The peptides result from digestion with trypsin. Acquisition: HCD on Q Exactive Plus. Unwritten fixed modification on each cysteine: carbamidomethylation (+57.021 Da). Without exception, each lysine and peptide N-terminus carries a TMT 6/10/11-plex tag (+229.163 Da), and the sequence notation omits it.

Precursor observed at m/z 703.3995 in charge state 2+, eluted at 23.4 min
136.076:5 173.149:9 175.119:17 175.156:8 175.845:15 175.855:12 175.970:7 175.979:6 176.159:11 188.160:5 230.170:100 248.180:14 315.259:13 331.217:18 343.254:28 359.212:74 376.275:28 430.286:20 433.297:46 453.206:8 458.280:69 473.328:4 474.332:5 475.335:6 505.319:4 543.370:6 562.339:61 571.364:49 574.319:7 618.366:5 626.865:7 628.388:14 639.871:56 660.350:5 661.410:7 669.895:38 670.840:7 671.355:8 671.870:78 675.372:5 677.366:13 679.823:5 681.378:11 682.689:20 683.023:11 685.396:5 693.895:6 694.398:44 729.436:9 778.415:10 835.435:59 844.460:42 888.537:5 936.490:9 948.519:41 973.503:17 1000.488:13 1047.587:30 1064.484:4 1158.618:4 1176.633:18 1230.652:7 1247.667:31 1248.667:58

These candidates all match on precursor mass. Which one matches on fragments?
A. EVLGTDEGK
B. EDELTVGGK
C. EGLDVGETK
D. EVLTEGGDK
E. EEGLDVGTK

A - EVLGTDEGK.

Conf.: near certain
Ion assignments:
230.170 → intact tag
359.212 → b1
458.280 → b2
562.339 → y3
835.435 → y6
571.364 → b3
433.297 → y2
694.398 → precursor-H2O^2
844.460 → b6
948.519 → y7
1047.587 → y8
376.275 → y1
430.286 → a2
331.217 → a1
973.503 → b7
628.388 → b4
677.366 → y4
778.415 → y5
729.436 → b5
543.370 → a3